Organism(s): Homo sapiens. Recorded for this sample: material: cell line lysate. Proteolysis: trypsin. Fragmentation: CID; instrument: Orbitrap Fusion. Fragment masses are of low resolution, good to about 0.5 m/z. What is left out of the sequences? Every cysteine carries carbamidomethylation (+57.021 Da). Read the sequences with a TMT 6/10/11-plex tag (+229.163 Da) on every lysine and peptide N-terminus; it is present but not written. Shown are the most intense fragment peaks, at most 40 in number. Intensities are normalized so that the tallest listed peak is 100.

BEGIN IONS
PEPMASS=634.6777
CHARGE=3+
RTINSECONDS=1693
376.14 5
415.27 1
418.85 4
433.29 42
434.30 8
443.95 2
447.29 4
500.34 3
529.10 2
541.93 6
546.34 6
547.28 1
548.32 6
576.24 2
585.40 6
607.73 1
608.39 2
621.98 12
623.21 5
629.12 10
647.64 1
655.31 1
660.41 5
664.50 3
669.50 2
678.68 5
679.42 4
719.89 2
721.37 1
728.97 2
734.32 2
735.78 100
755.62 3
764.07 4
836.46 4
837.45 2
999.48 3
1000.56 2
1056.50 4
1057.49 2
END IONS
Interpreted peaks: y1 (376.14), y2 (433.29), y3 (546.34), y4 (660.41), y9++ (679.42), b5 (836.46), b6 (999.48), b6++ (500.34), b7 (1056.50), b8++ (621.98), b10++ (735.78), b11++ (764.07), y2 iso1 (434.30), y3 iso1 (547.28), b5 iso1 (837.45), b6 iso1 (1000.56), b7 iso1 (1057.49)
Putative IDs:
* SVEQYYGWNIGK 0.99
Error: +1.2 ppm | Share of listed intensity explained: 73% | Bond coverage: 8 of 11 | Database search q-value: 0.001